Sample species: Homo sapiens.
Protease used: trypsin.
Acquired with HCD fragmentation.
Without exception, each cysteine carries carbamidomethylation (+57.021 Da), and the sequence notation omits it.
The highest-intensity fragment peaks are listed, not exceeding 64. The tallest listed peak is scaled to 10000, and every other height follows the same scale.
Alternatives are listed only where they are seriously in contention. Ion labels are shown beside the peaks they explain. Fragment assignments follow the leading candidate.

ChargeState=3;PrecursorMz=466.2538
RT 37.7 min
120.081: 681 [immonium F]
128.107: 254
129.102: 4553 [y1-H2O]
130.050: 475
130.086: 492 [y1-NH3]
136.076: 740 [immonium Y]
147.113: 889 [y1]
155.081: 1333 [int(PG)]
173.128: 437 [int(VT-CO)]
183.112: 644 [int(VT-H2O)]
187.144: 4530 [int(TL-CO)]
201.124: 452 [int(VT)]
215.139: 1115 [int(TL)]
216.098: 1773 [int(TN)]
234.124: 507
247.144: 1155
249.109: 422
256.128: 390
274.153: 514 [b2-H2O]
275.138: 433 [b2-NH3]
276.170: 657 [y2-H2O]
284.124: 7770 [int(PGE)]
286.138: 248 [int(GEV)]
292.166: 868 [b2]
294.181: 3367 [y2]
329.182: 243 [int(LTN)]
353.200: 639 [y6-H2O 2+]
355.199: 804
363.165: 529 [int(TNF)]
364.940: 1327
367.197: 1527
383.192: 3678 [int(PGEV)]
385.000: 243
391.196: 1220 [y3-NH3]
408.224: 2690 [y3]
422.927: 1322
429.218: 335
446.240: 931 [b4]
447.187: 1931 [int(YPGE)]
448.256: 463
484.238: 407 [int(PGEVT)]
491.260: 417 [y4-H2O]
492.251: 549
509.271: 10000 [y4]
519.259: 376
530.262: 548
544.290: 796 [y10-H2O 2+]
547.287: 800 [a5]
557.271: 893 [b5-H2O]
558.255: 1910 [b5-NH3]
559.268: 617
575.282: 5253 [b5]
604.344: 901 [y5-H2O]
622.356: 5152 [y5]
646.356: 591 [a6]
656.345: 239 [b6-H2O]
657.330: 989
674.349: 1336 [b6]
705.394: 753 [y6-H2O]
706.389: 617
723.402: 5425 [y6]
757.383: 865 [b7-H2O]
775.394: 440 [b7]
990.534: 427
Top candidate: KYPGEVTLTNFK
How sure: 0.99
Calculated mass: 1395.7398 Da
Error: -0.2 ppm
Precursor neutral mass: 1395.740 Da